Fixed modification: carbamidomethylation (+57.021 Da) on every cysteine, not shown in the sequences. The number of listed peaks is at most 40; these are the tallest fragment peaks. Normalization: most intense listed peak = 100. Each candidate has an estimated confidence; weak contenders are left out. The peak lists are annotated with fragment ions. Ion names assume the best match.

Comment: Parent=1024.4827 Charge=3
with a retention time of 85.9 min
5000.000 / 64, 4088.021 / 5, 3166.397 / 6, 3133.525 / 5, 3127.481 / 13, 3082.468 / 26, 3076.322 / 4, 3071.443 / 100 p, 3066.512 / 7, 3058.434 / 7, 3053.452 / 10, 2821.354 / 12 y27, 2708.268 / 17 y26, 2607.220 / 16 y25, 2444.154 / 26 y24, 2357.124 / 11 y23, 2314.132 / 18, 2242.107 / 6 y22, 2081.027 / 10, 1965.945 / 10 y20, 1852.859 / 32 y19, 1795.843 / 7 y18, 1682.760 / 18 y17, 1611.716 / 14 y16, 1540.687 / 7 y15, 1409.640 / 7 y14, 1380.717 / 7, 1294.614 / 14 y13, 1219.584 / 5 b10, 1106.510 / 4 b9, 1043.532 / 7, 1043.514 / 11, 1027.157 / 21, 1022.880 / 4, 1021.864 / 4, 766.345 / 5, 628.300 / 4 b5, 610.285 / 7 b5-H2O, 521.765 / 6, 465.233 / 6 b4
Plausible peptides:
1) SYLTYSDYLLGLAAMDPSTSHGGAPAEQR - firm, 99%
Mods: none; Chemical formula: C134H203N35O46S; Calculated mass: 3070.4342 Da; Precursor error: -2.6 ppm; Explained intensity: 57%; Backbone bonds with an ion: 14 of 28; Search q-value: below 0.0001; Neutral mass: 3070.426 Da

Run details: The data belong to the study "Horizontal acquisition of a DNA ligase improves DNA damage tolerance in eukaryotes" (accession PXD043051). Sample organism: Adineta vaga. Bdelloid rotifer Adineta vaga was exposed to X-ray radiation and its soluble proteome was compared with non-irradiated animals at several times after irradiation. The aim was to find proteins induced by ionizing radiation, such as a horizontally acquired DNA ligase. The sample: material: whole animal soluble protein extract. Protease for the digest: trypsin. Spectrometer: timsTOF Pro.